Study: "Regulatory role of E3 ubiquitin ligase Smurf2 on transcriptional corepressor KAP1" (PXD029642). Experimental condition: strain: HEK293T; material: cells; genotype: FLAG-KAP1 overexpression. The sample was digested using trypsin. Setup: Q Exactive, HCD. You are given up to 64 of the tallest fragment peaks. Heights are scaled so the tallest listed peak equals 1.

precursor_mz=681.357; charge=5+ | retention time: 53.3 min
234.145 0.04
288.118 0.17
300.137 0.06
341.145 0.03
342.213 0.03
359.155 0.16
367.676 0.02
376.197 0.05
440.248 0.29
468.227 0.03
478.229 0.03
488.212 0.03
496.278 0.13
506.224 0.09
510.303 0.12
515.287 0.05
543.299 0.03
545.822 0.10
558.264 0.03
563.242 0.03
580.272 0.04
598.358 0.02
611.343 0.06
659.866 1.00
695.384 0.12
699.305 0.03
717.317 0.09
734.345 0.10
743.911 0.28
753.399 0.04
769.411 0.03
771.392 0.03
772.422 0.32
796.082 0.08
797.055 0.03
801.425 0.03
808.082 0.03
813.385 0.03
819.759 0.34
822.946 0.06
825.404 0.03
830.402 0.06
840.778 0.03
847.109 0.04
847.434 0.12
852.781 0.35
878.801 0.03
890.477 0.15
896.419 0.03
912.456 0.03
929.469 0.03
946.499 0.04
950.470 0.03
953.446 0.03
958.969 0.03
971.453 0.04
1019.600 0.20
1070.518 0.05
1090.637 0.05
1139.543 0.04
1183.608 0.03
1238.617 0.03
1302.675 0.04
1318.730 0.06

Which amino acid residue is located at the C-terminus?
It is lysine (K).

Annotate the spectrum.
- y2 +SK, 234.145
- y6, 598.358
- y10, 1019.600
- y10²⁺, 510.303
- y11 +A, 1090.637
- y11²⁺, 545.822
- y12²⁺ +M, 611.343
- y13 +P, 1318.730
- y13²⁺, 659.866
- y13³⁺, 440.248
- y14²⁺ +A, 695.384
- y15²⁺ +P, 743.911
- y15³⁺, 496.278
- y16²⁺ +G, 772.422
- y16³⁺, 515.287
- y17²⁺ +T, 822.946
- y24³⁺, 796.082
- y25³⁺ +A, 819.759
- y26³⁺ +V, 852.781
- y27³⁺ +I, 890.477
- b3 +SAE, 288.118
- b4 +A, 359.155
- b5 +F, 506.224
- b6 +G, 563.242
- b7 +K[Carbamyl], 734.345
- b7²⁺, 367.676
- b8 +I, 847.434
- b9 +V, 946.499
- b12 +AER, 1302.675
- b19²⁺, 958.969
- b4-H2O, 341.145
- b5-H2O, 488.212
- b7-NH3, 717.317
- b8-NH3, 830.402
- b9-NH3, 929.469
- b19-NH3²⁺, 950.470
- a5, 478.229
- int. APM, 300.137
- int. GK[Carbamyl]I, 342.213
- int. FGK[Carbamyl], 376.197
- int. PAPMA, 468.227

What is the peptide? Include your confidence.
SAEAFGK[Carbamyl]IVAERPGTNSTGPAPMAPPRAPGPLSK (high)

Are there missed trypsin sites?
The peptide has 1, after R27.